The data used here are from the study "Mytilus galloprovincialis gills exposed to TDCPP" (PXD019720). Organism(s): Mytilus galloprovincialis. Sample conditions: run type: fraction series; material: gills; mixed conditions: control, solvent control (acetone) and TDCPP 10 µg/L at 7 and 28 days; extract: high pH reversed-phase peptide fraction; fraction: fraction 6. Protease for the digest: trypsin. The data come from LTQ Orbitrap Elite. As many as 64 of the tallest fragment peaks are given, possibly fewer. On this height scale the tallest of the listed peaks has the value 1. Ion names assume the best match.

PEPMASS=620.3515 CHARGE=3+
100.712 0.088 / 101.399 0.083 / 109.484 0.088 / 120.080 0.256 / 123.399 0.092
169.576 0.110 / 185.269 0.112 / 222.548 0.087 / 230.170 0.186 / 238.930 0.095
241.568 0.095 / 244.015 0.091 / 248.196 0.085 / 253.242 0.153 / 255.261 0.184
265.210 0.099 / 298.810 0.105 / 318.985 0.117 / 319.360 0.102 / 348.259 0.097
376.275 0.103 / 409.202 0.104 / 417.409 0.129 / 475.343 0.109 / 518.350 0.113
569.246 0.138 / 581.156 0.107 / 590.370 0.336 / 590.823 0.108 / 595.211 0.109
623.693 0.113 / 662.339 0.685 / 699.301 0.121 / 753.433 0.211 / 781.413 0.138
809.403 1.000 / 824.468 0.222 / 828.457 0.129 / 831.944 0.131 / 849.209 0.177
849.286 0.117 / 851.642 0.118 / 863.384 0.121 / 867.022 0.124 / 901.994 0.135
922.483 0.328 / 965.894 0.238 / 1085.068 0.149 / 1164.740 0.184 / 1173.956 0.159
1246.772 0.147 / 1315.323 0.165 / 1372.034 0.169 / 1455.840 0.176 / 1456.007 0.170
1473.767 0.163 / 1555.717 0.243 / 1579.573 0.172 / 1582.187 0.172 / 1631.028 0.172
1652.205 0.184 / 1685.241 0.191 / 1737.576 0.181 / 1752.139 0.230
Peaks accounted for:
376.275,y1
475.343,y2
590.370,y3
753.433,y4
824.468,y5
662.339,b4
809.403,b5
922.483,b6
781.413,a5
120.080,F immonium
230.170,cleaved tag
Proposed sequence: [+229.1629]-TEAMFLLAYDVK[+229.1629] (0.99)
Elemental formula: C81[13C]8H141N15[15N]2O23S; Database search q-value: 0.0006; Precursor neutral mass: 1858.033 Da; Order not shown by the fragments: T1-M4